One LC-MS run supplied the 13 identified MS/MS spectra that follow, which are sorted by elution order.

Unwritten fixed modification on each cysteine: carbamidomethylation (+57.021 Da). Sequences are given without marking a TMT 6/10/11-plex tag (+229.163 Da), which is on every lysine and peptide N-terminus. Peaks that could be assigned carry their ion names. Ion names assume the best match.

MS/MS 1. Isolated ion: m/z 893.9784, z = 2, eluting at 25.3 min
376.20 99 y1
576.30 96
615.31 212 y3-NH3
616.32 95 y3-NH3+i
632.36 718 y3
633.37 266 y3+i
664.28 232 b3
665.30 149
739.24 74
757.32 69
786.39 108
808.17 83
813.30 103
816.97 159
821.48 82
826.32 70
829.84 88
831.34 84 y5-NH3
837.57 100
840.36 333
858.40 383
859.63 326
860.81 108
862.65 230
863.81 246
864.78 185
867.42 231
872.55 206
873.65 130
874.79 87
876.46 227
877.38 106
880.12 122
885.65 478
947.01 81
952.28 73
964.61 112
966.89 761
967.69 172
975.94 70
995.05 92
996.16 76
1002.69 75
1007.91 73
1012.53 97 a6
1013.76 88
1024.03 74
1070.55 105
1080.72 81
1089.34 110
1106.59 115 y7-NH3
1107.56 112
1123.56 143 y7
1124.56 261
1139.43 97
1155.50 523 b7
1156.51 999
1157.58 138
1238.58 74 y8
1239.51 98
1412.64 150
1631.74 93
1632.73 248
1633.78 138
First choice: YRDQFTDQQK
How sure: near certain, 98%
Other candidates: nothing close
Elemental formula: C73[13C]8H125N19[15N]2O24
Protein's organism: Homo sapiens
Stretches of unproven order: Y1-R2, Q4-D7

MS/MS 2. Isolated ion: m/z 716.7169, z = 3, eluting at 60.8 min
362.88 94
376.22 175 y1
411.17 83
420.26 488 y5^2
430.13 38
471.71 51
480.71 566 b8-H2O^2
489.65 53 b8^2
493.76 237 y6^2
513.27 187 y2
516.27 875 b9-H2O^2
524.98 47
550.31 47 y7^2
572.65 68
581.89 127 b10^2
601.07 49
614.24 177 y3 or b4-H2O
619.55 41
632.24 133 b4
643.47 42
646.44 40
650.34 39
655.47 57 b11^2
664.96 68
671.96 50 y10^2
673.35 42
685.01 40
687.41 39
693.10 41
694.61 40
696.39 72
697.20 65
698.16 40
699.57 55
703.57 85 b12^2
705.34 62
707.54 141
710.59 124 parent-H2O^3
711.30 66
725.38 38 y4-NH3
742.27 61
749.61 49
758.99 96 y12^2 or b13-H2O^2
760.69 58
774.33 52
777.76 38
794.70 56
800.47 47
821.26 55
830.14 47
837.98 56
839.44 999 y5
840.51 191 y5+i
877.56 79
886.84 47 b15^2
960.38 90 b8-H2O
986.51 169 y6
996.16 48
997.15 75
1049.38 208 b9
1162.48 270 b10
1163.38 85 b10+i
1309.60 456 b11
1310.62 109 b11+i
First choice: TEGDSSATALFPQTHK
How sure: near certain, 99%
Other candidates: nothing close
Elemental formula: C88[13C]8H152N22[15N]2O31
Protein's organism: Homo sapiens
Stretches of unproven order: T1-D4, A7-T8, Q13-T14

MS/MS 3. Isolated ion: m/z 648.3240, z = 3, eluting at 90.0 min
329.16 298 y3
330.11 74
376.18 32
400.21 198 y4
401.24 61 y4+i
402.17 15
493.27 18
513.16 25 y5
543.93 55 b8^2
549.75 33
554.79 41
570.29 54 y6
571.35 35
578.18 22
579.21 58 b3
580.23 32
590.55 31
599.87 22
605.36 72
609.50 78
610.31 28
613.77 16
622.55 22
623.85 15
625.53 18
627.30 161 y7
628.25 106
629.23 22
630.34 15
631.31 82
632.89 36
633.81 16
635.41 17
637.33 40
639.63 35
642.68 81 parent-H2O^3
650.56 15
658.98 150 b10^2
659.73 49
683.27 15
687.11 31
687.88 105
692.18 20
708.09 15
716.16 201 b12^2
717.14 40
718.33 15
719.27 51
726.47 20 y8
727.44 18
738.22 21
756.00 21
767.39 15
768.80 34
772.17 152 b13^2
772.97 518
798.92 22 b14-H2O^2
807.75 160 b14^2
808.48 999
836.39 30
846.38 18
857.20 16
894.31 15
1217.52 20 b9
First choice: SYVSSGEM[Oxidation]MVGGLAPGR
How sure: very likely, 95%
Other candidates: SYVSSGEMM[Oxidation]VGGLAPGR, long shot, 5%
Elemental formula: C79[13C]4H136N21[15N]O27S2
Protein's organism: Homo sapiens
Stretches of unproven order: S1-V3, S4-M8, P15-R17

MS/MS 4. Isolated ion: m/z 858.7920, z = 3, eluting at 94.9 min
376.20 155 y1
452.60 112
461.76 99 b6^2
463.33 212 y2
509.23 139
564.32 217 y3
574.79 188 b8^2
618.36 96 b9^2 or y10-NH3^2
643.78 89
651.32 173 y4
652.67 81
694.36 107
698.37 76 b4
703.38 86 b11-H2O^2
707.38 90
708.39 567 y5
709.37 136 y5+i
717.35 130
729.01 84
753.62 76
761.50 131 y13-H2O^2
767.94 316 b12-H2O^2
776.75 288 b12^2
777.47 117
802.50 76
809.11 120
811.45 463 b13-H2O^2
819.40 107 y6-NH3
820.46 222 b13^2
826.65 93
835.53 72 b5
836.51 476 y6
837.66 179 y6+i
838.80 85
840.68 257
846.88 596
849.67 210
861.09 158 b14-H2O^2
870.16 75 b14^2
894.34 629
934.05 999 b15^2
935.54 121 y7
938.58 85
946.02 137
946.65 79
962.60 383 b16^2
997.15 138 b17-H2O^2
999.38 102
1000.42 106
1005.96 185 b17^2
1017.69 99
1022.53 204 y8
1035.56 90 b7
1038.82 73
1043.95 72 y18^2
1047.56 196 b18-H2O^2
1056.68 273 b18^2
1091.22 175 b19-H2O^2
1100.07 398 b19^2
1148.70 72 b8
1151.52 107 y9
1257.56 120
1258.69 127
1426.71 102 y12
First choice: EEPLHSIISSTESVQGSTSK
How sure: near certain, 99%
Other candidates: nothing close
Elemental formula: C104[13C]8H186N26[15N]2O40
Protein's organism: Homo sapiens
Stretches of unproven order: E1-E2, P3-L4, S9-T11

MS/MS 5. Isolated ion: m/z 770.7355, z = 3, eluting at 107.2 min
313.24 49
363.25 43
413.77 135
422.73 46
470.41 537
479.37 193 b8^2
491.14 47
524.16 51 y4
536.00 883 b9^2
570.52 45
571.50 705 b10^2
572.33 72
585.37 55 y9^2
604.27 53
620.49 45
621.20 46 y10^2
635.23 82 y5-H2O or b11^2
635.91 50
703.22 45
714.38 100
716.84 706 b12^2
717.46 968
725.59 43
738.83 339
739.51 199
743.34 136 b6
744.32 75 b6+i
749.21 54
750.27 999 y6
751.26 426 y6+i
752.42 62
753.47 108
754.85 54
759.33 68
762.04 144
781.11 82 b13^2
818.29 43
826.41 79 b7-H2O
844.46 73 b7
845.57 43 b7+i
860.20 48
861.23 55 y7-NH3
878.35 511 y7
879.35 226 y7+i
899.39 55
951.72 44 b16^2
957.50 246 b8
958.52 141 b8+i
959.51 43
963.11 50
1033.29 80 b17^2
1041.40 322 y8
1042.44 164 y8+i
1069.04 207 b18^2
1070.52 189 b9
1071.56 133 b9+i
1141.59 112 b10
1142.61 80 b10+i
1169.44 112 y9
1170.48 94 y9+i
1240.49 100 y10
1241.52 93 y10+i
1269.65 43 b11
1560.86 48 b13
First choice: GAGQTVTIIAQYQPEDYAR
How sure: near certain, 99%
Other candidates: nothing close
Elemental formula: C99[13C]4H161N26[15N]O33
Protein's organism: Homo sapiens
Stretches of unproven order: G1-V6, P14-E15

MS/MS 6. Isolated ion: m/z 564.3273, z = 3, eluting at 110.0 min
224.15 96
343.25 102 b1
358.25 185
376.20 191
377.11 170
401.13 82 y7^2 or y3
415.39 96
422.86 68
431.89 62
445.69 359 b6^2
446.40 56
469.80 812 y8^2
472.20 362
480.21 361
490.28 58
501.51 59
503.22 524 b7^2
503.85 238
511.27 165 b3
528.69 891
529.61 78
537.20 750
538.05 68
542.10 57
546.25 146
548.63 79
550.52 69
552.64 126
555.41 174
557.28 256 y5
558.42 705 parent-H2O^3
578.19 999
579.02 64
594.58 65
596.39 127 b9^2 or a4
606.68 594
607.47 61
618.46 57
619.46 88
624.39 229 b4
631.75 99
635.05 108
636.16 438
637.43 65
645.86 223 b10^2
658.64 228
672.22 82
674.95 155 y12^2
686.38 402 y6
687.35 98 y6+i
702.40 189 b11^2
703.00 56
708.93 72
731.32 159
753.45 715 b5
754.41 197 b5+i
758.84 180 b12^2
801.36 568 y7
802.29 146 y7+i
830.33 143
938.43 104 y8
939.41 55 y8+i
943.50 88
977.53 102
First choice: LPALEHDEGVLLR
How sure: near certain, 99%
Other candidates: nothing close
Elemental formula: C73[13C]4H128N19[15N]O22
Protein's organism: Homo sapiens
Stretches of unproven order: P2-A3, G9-V10

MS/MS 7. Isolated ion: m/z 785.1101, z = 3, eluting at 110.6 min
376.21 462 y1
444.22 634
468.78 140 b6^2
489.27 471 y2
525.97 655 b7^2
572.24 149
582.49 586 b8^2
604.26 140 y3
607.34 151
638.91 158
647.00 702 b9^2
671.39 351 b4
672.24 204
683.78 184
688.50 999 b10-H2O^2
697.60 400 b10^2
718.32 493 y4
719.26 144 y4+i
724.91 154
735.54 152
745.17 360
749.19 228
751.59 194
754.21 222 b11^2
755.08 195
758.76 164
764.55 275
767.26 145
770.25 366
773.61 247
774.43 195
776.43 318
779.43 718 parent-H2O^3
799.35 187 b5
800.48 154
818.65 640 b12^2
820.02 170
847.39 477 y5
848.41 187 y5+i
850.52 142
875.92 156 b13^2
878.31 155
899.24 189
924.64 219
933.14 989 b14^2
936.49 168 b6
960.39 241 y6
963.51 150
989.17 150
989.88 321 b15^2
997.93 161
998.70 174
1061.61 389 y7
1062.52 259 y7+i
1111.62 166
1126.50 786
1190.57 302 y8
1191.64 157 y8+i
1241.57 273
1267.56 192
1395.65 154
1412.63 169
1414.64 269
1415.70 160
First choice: SIIQQHNLETLENDIK
How sure: near certain, 99%
Other candidates: nothing close
Elemental formula: C97[13C]8H175N25[15N]2O33
Protein's organism: Homo sapiens
Stretches of unproven order: S1-Q4

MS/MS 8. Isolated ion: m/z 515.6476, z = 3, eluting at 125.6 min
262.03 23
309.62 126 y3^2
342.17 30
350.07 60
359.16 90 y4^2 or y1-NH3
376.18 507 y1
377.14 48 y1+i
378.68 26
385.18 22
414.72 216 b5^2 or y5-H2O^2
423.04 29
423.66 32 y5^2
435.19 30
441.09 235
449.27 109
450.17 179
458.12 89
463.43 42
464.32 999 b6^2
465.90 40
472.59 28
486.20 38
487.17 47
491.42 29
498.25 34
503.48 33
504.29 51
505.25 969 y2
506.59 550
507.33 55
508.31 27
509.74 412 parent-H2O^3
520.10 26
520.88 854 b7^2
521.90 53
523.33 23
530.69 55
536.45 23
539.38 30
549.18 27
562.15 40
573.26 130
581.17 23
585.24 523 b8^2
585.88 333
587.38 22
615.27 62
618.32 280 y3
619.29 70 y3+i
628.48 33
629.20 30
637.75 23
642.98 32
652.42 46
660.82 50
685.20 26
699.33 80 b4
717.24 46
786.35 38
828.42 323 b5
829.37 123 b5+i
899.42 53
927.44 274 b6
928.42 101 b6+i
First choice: DQLIEVIEK
How sure: near certain, 99%
Other candidates: nothing close
Elemental formula: C64[13C]8H123N13[15N]2O21
Protein's organism: Homo sapiens
Stretches of unproven order: D1-I4

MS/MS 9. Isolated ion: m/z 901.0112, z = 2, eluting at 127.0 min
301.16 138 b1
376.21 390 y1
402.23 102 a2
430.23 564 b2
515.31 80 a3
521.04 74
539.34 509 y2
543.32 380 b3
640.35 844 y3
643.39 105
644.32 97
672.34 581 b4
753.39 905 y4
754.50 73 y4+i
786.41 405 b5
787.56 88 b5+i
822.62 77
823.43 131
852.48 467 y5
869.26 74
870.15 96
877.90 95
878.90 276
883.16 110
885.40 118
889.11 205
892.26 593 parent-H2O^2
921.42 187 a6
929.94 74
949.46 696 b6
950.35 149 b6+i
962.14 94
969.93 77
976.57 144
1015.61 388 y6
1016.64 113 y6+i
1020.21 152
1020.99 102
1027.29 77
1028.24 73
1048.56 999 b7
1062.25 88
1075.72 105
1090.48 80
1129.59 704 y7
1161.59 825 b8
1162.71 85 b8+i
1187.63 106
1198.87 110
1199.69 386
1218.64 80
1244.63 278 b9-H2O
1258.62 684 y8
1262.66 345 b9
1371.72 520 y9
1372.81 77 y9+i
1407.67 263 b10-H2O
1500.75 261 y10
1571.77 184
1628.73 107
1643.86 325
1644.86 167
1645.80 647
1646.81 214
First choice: AEIENYVLTYK
How sure: near certain, 99%
Other candidates: nothing close
Elemental formula: C78[13C]8H135N15[15N]2O24
Protein's organism: Homo sapiens
Stretches of unproven order: none

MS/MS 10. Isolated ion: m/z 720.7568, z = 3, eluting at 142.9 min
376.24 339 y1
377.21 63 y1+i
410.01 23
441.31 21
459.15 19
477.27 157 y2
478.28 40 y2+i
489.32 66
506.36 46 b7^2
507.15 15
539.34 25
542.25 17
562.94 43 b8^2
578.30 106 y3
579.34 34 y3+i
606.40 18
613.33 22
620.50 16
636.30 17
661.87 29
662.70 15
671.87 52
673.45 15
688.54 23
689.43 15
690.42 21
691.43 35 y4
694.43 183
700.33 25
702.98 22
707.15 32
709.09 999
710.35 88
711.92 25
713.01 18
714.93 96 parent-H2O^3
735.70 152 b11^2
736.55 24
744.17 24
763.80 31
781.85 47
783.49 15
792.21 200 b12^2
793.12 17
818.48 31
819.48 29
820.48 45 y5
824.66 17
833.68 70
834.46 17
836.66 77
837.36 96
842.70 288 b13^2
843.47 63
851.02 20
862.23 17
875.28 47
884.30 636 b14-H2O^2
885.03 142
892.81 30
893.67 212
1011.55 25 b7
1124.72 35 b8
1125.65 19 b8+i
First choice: AILEQQVLSEELTTK
How sure: very likely, 90%
Other candidates: nothing close
Elemental formula: C90[13C]8H168N20[15N]2O31
Protein's organism: Homo sapiens
Stretches of unproven order: A1-V7, S9-E10

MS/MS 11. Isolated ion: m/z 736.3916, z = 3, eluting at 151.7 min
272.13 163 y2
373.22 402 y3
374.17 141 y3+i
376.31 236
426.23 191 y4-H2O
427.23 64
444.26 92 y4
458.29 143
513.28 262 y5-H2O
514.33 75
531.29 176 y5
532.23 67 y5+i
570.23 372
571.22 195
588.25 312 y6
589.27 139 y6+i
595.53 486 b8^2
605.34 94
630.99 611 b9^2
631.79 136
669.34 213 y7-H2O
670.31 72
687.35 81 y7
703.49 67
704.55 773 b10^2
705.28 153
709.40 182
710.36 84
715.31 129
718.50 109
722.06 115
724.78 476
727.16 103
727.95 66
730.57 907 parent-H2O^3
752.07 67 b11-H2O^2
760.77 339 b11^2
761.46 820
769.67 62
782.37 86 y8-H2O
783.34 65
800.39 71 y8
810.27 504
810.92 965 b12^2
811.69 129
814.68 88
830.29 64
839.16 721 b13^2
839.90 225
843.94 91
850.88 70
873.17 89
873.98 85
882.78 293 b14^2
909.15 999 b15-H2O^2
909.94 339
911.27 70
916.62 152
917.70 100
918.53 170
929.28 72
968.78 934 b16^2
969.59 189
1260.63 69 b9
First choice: LLEM[Oxidation]EEQAAFLVGSATPR
How sure: near certain, 99%
Other candidates: nothing close
Elemental formula: C94[13C]4H160N23[15N]O31S
Protein's organism: Homo sapiens
Stretches of unproven order: L1-A8, P17-R18

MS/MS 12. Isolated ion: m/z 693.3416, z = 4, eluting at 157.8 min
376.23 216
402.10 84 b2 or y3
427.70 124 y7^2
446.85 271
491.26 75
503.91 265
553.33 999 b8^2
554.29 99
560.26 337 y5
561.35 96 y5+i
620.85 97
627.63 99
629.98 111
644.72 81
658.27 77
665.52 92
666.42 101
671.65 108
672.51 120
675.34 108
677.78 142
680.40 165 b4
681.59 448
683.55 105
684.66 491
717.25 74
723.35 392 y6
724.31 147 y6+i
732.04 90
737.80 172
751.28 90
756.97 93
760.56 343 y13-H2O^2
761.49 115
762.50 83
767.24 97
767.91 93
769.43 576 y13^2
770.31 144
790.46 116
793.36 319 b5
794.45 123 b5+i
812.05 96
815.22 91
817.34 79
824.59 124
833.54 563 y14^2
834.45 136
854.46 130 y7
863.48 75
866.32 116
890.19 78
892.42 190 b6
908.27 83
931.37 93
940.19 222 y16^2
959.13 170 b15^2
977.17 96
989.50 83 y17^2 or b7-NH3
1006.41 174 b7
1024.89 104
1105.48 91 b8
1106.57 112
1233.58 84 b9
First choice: DGDYIVNVQPIDDGWMYGTVQR
How sure: very likely, 90%
Other candidates: nothing close
Elemental formula: C120[13C]4H185N30[15N]O39S
Protein's organism: Homo sapiens
Stretches of unproven order: D1-Y4, P10-W15, G18-R22

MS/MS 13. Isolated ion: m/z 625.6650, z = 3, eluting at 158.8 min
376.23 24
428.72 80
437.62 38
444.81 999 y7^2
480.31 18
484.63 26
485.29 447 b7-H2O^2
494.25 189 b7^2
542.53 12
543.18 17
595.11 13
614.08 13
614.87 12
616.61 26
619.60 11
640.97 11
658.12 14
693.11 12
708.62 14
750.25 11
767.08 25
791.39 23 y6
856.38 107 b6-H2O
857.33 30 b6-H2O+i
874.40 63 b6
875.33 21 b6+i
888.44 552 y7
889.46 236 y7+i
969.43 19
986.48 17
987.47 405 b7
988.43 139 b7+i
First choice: EALDESIPPVSFWR
How sure: very likely, 90%
Other candidates: nothing close
Elemental formula: C84[13C]4H132N19[15N]O25
Protein's organism: Homo sapiens
Stretches of unproven order: E1-S6, P9-R14

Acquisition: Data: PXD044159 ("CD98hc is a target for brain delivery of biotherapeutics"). organism=Homo sapiens. The study engineers an Fc-based transport vehicle binding CD98hc (SLC3A2) to carry antibodies across the blood-brain barrier, and characterises its kinetics and biodistribution in knock-in mice and cynomolgus monkeys. These runs are TMT-multiplexed proteomics of isolated brain vessels (capillaries), likely used to profile membrane transporter targets such as CD98hc at the blood-brain barrier. The runs are two TMT sets, each split into 8 high-pH fractions. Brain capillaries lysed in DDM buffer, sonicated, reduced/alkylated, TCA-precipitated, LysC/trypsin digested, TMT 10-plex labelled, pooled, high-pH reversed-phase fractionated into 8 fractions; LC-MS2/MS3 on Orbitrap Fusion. Proteolysis: trypsin. Acquisition: CID on Orbitrap Fusion. Fragment masses are of low resolution, good to about 0.5 m/z.